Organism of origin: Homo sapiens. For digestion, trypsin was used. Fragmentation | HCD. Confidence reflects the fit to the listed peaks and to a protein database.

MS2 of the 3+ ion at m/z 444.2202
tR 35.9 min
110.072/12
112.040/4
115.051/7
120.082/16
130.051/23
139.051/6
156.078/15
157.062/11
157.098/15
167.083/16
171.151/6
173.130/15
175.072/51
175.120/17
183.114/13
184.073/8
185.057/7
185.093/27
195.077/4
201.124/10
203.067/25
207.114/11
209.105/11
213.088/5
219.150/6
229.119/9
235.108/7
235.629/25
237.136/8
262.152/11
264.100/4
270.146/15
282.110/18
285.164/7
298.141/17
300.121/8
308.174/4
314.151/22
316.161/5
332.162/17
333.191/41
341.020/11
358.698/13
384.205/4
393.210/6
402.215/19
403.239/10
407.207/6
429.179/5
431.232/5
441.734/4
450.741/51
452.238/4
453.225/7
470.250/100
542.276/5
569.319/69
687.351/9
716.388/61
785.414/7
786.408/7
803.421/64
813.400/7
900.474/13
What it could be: {"DSLDPSFVHASR": 0.99}
Modified residues: none
Chemical formula: C57H87N17O20
Protein: KH domain-containing, RNA-binding, signal transduction-associated protein 2 (KHDRBS2, Q5VWX1)
Residues: 15-26
Assignments: 175.12 = y1, 262.15 = y2, 333.19 = y3, 470.25 = y4, 235.63 = y4 2+, 569.32 = y5, 285.16 = y5 2+, 716.39 = y6, 358.70 = y6 2+, 803.42 = y7, 402.22 = y7 2+, 900.47 = y8, 450.74 = y8 2+, 203.07 = b2, 316.16 = y3-NH3, 452.24 = y4-H2O, 453.23 = y4-NH3, 785.41 = y7-H2O, 393.21 = y7-H2O 2+, 441.73 = y8-H2O 2+, 185.06 = b2-H2O, 298.14 = b3-H2O, 175.07 = a2, 157.10 = PS-CO internal, 167.08 = PS-H2O internal, 173.13 = SL-CO internal, 183.11 = SL-H2O internal, 185.09 = PS internal, 201.12 = SL internal, 207.11 = SF-CO internal, 209.11 = HA internal, 213.09 = DP internal, 229.12 = LD internal, 235.11 = SF internal, 237.14 = VH internal, 282.11 = DPS-H2O internal, 300.12 = DPS internal, 308.17 = VHA internal, 314.15 = PSF-H2O internal, 332.16 = PSF internal, 384.21 = FVH internal, 431.23 = PSFV internal, 110.07 = imm(H), 120.08 = imm(F)